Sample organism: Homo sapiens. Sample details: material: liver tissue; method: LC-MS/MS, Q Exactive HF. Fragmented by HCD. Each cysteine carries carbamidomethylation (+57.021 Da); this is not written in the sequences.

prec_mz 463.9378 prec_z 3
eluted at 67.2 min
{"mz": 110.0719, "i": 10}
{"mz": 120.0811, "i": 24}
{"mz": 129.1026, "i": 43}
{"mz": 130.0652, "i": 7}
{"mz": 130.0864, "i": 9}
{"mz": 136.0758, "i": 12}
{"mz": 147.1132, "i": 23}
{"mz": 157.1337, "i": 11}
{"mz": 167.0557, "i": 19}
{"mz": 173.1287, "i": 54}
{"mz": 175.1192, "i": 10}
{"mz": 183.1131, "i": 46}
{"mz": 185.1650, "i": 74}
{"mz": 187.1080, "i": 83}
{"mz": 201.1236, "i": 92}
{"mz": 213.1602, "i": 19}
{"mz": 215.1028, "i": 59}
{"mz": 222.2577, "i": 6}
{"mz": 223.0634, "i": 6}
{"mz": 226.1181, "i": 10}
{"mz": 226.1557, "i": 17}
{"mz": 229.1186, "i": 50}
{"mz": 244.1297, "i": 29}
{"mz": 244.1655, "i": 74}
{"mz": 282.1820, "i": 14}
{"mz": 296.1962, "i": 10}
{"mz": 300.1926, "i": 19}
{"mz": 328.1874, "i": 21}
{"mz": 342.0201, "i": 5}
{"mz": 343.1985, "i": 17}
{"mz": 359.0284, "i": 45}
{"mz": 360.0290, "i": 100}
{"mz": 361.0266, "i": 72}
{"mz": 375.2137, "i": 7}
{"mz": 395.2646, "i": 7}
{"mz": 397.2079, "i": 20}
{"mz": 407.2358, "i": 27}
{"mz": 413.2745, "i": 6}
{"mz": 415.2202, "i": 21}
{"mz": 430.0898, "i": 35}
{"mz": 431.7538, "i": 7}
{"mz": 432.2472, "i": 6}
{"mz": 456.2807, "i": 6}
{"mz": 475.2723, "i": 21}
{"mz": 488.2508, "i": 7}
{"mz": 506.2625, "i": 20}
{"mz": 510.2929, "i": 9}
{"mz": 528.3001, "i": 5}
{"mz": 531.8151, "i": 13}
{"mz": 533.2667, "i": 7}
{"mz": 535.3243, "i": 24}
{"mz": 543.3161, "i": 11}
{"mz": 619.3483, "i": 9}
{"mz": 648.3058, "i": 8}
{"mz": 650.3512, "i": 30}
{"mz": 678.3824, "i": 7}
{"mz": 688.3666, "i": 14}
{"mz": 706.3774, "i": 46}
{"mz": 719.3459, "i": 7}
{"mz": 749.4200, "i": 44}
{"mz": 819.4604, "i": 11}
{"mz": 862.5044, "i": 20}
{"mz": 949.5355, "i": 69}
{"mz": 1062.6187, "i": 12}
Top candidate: LDVISLVDKYPK
Probability correct: 99%
Molecular formula: C65H108N14O19
Calculated mass: 1388.7915 Da
Share of listed intensity explained: 43%
Bonds covered: 9 of 11
Protein match: Ketohexokinase (KHK, P50053)
Location: 14-25
Species: Homo sapiens
Stretches of unproven order: L1-D2, K9-Y10
Labelled peaks:
* 147.1132 = y1 +K
* 244.1655 = y2 +P
* 535.3243 = y4 +KY
* 650.3512 = y5 +D
* 749.4200 = y6 +V
* 375.2137 = y6++
* 862.5044 = y7 +L
* 431.7538 = y7++
* 949.5355 = y8 +S
* 475.2723 = y8++
* 1062.6187 = y9 +I
* 531.8151 = y9++
* 229.1186 = b2 +LD
* 328.1874 = b3 +V
* 528.3001 = b5 +IS
* 129.1026 = y1-H2O
* 130.0864 = y1-NH3
* 226.1557 = y2-H2O
* 510.2929 = b5-H2O
* 201.1236 = a2
* 300.1926 = a3
* 343.1985 = int(VDK)
* 413.2745 = int(VISL)
* 415.2202 = int(DVIS)
* 456.2807 = int(LVDK)
* 506.2625 = int(VDKY)
* 136.0758 = imm Y